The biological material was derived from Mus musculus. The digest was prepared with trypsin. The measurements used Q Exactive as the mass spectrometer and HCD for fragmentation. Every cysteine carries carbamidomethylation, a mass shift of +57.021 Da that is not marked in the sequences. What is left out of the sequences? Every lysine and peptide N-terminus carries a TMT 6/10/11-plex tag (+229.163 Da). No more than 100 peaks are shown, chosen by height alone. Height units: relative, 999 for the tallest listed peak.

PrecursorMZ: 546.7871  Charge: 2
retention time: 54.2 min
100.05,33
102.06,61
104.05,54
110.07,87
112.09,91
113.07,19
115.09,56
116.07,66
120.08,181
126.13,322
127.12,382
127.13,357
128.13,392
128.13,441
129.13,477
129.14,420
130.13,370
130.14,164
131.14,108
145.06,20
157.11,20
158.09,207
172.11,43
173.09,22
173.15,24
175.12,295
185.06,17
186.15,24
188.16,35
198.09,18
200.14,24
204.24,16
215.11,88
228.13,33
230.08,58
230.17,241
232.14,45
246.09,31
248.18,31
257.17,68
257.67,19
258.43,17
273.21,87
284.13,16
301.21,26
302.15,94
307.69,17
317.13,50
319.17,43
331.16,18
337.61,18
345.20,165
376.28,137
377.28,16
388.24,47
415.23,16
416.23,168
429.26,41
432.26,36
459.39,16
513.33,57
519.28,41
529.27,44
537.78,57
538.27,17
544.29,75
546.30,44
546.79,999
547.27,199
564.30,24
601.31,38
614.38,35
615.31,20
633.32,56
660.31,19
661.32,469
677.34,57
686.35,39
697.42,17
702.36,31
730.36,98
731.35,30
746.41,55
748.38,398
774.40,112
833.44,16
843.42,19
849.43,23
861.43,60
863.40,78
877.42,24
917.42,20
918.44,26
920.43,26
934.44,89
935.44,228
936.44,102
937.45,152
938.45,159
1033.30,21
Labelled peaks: 175.12 y1, 232.14 y2, 319.17 y3, 432.26 y4, 677.34 y6, 748.38 y7, 345.20 b1, 416.23 b2, 661.32 b4, 774.40 b5, 861.43 b6, 157.11 y1-H2O, 158.09 y1-NH3, 215.11 y2-NH3, 302.15 y3-NH3, 415.23 y4-NH3, 660.31 y6-NH3, 843.42 b6-H2O, 388.24 a2, 519.28 a3, 633.32 a4, 746.41 a5, 833.44 a6, 537.78 precursor-H2O++, 538.27 precursor-NH3++, 546.79 precursor++, 145.06 int. SG, 200.14 int. NL-CO, 228.13 int. NL, 246.09 int. MN, 317.13 int. AMN, 104.05 imm. M, 112.09 imm. R-NH3, 230.17 tag ion, 126.13 tag reporter, 127.12 tag reporter, 127.13 tag reporter, 128.13 tag reporter, 128.13 tag reporter, 129.13 tag reporter, 129.14 tag reporter, 130.13 tag reporter, 130.14 tag reporter, 131.14 tag reporter
Putative peptide: DAMNLSGR
How sure: 0.99
Formula: C41[13C]4H78N13[15N]O15S; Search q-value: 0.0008; From protein: Serine/threonine-protein kinase WNK1 (Wnk1, P83741); Species: Mus musculus; Measured neutral mass: 1091.560 Da